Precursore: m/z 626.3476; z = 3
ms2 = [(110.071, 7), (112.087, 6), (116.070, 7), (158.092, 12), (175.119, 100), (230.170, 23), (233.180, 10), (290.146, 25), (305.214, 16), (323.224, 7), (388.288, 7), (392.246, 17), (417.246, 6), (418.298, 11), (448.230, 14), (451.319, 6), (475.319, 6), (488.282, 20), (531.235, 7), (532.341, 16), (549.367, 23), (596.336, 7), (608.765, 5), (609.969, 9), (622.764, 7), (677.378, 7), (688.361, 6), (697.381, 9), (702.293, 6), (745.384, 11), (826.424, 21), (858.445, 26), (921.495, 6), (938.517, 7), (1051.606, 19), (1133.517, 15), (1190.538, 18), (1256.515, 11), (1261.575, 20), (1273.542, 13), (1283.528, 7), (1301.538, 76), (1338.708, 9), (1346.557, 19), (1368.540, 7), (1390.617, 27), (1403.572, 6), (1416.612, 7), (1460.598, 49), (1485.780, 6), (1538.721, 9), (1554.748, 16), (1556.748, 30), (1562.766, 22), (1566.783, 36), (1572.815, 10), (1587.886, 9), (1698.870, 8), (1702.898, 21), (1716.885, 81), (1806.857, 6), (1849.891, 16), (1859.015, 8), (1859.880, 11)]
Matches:
1) [+304.2071]-SFGTELSK[+304.2071]EDR [secure]
Formula: C69[13C]14H135N17[15N]4O27
Theoretical neutral mass: 1876.0187 Da
Error: +1.2 ppm
Share of listed intensity explained: 29%
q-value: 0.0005
Order taken from the database: S7-E9
Assigned peaks: imm. R-17 at 112.087, y1-17 at 158.092, y1 at 175.119, y2 at 290.146, tag ion at 305.214, b1 at 392.246, y4-18^2 at 417.246, b3 at 596.336, int. K[+304.2071]ED at 677.378, b4 at 697.381, b5 at 826.424, b6-18 at 921.495, y5 at 938.517, y6 at 1051.606, y9 at 1338.708, y10 at 1485.780, b9 at 1587.886, b10 at 1702.898

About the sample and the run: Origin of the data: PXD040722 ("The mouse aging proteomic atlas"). The sample derives from Mus musculus. Conditions of this sample: strain: C57BL/6J; genotype: wild type; mixed in run: ages 6, 15, 24 and 30 months. Enzyme: trypsin. The data come from Orbitrap Fusion Lumos.